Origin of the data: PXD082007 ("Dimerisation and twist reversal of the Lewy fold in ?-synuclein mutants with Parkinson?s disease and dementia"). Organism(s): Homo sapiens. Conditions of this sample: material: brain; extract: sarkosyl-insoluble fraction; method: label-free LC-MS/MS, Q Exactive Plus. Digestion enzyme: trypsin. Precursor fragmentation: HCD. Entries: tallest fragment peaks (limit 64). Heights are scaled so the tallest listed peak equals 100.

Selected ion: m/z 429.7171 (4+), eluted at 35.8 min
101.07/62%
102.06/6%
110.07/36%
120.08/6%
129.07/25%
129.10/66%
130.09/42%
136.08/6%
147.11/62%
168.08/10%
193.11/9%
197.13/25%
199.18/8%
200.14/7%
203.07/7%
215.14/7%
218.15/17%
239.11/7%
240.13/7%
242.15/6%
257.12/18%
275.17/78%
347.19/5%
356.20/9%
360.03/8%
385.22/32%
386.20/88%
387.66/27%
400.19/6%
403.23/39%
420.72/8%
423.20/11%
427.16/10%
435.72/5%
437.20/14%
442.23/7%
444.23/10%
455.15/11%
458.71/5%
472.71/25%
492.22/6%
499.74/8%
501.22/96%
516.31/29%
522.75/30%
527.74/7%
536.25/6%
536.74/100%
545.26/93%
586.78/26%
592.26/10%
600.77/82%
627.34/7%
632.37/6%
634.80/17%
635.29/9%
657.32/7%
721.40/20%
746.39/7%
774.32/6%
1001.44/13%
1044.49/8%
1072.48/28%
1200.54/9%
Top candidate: SDDHYRVAGAQIQGAK
How sure: almost certain, 99%
Mods: none
Elemental formula: C72H114N24O25
Calculated monoisotopic mass: 1714.8387 Da
Cleavages seen: 12 of 15
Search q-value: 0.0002
Protein: NAD(P) transhydrogenase, mitochondrial (NNT, Q13423)
Protein positions: 102-117
Species: Homo sapiens
Specificity: one end was not made by the enzyme
Stretches of unproven order: S1-D2, D3-H4, Y5-R6
Peak annotations:
101.07/62% <immonium Q>
102.06/6% <unassigned>
110.07/36% <immonium H>
120.08/6% <unassigned>
129.07/25% <int(AG)>
129.10/66% <y1-H2O>
130.09/42% <y1-NH3>
136.08/6% <immonium Y>
147.11/62% <y1>
168.08/10% <unassigned>
193.11/9% <unassigned>
197.13/25% <unassigned>
199.18/8% <unassigned>
200.14/7% <y2-H2O>
203.07/7% <b2>
215.14/7% <unassigned>
218.15/17% <y2>
239.11/7% <unassigned>
240.13/7% <unassigned>
242.15/6% <int(QI)>
257.12/18% <int(GAQ)>
275.17/78% <y3>
347.19/5% <unassigned>
356.20/9% <unassigned>
360.03/8% <unassigned>
385.22/32% <y4-H2O>
386.20/88% <y4-NH3>
387.66/27% <b6++>
400.19/6% <unassigned>
403.23/39% <y4>
420.72/8% <unassigned>
423.20/11% <unassigned>
427.16/10% <a4>
435.72/5% <unassigned>
437.20/14% <b7++>
442.23/7% <unassigned>
444.23/10% <unassigned>
455.15/11% <b4>
458.71/5% <unassigned>
472.71/25% <b8++>
492.22/6% <b9-H2O++>
499.74/8% <unassigned>
501.22/96% <b9++>
516.31/29% <y5>
522.75/30% <unassigned>
527.74/7% <b10-H2O++>
536.25/6% <unassigned>
536.74/100% <b10++>
545.26/93% <unassigned>
586.78/26% <unassigned>
592.26/10% <b11-NH3++>
600.77/82% <b11++>
627.34/7% <y6-NH3>
632.37/6% <unassigned>
634.80/17% <unassigned>
635.29/9% <unassigned>
657.32/7% <b12++>
721.40/20% <unassigned>
746.39/7% <unassigned>
774.32/6% <b6>
1001.44/13% <b9>
1044.49/8% <a10>
1072.48/28% <b10>
1200.54/9% <b11>